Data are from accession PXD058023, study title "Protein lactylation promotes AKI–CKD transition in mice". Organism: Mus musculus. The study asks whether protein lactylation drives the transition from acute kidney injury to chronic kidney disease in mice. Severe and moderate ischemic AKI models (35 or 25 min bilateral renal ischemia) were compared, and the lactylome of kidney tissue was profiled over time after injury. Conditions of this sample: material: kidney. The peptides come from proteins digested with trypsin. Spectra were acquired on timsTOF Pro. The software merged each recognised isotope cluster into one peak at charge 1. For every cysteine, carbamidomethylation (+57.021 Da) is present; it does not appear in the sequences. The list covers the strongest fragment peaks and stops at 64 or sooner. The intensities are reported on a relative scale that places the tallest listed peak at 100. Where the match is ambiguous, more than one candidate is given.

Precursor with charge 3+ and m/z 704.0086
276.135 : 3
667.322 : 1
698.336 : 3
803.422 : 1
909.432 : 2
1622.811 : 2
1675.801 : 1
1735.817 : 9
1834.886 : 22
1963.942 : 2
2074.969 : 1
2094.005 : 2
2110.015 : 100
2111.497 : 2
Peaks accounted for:
m/z 2110.015: precursor
m/z 1834.886: y15
m/z 1735.817: y14
m/z 276.135: b2
m/z 698.336: precursor-17^3
m/z 909.432: y8
m/z 1675.801: b13-18
m/z 803.422: b6
Top hit: FQVDK[hydroxyisobutyryl]VNFHMFDVGGQR
Probability correct: 0.40
Not ruled out: other [0.60]
Neutral mass: 2109.004 Da